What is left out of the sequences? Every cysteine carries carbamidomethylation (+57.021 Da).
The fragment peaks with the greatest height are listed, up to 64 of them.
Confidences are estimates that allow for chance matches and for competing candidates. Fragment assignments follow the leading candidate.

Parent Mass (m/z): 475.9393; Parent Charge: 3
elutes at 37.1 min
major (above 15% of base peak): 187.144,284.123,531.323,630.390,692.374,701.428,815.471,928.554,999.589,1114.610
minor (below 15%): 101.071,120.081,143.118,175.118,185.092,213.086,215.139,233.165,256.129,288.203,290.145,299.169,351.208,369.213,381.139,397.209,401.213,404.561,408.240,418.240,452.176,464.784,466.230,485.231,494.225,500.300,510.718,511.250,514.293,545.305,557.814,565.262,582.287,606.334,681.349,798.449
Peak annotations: 175.118 is y(1) +R, 290.145 is y(2) +D, 418.240 is y(3) +K, 531.323 is y(4) +L, 630.390 is y(5) +V, 701.428 is y(6) +A, 815.471 is y(7) +N, 408.240 is y(7)^2, 928.554 is y(8) +L, 464.784 is y(8)^2, 999.589 is y(9) +A, 500.300 is y(9)^2, 1114.610 is y(10) +D, 557.814 is y(10)^2, 606.334 is y(11)^2 +P, 404.561 is y(11)^3, 215.139 is b(2) +TL, 401.213 is y(3)-17, 514.293 is y(4)-17, 798.449 is y(7)-17, 187.144 is a(2), 185.092 is internal PD-28, 213.086 is internal PD, 284.123 is internal PDA, 299.169 is internal ALN, 397.209 is internal LPDA, 511.250 is internal PDALN, 582.287 is internal PDALNA
Possible sequences:
1. TLPDALNAVLKDR	99%
Molecular formula: C62H108N18O20; Theoretical neutral mass: 1424.7987 Da; Bonds covered: 11 of 12; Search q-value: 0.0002; Measured neutral mass: 1424.796 Da; Order not shown by the fragments: T1-L2

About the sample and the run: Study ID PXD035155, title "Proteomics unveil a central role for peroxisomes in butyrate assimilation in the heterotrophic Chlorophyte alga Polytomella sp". The biological material was derived from Polytomella sp. SAG 198.80. Total cell proteins stacked in 12% SDS-PAGE, in-gel trypsin digestion; nanoLC-MS/MS on Ultimate 3000 RSLCnano with C18 column (80 min gradient) and Q Exactive HF; label-free MS1 quantification. Sample details: strain: SAG 198.80; material: cells; medium: HBP medium with butyrate (1 gC/L); time: exponential growth phase. The enzyme used for digestion was trypsin. For these measurements the instrument was Q Exactive HF.